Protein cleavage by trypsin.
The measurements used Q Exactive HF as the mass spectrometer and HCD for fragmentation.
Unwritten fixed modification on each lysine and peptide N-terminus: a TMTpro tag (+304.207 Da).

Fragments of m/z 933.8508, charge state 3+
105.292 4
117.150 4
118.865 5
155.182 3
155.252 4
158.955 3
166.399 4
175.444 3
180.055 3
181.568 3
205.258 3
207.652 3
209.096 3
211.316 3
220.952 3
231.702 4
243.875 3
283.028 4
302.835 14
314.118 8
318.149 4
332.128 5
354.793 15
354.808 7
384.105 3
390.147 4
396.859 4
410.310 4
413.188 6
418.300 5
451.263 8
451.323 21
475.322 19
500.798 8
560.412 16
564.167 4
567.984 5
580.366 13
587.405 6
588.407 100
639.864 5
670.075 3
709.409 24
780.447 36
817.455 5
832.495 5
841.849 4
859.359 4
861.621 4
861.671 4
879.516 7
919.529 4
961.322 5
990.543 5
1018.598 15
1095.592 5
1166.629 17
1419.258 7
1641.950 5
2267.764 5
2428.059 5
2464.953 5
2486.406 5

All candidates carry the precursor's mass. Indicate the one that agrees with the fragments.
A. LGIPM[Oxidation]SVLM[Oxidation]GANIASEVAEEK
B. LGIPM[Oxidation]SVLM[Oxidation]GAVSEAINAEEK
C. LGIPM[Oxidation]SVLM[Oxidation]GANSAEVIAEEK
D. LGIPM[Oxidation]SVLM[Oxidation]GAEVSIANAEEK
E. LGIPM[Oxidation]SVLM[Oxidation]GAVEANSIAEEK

LGIPM[Oxidation]SVLM[Oxidation]GANIASEVAEEK, choice A.

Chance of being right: 99%
Peak identities: 588.41 b3; 780.45 y4; 709.41 y3; 451.32 y1; 475.32 b2; 1166.63 y8; 560.41 a3; 1018.60 b7; 580.37 y2; 314.12 int. PM[Oxidation]S-H2O; 879.52 y5; 1095.59 y7; 332.13 int. PM[Oxidation]S; 832.50 b5; 418.30 b1; 990.54 y6-H2O; 919.53 b6; 318.15 int. LM[Oxidation]G; 390.15 int. M[Oxidation]GAN